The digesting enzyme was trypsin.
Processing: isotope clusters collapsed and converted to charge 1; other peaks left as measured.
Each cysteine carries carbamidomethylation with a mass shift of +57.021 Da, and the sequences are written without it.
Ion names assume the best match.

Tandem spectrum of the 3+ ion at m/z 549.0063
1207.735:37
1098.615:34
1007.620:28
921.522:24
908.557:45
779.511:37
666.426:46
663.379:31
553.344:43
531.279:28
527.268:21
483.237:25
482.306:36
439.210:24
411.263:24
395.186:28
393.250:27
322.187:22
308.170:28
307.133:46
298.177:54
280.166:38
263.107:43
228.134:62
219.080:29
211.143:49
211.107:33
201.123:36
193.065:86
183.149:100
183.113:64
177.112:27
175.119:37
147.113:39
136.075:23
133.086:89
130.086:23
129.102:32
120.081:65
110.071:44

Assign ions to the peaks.
147.113 (y1 +K) | 482.306 (y4 +HVV) | 553.344 (y5 +A) | 666.426 (y6 +I) | 779.511 (y7 +I) | 908.557 (y8 +E) | 1007.620 (y9 +V) | 1207.735 (y11 +SL) | 228.134 (b2 +IN) | 129.102 (y1-18) | 130.086 (y1-17) | 211.107 (b2-17) | 280.166 (internal PLS-18) | 298.177 (internal PLS) | 308.170 (internal AHV) | 322.187 (internal IAH) | 110.071 (imm H)

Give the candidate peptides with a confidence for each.
* INPLSLVEIIAHVVK: confident

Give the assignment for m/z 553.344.
The peak at m/z 553.344 is assigned to y5, which represents the last 5 residues (AHVVK), charge 1+.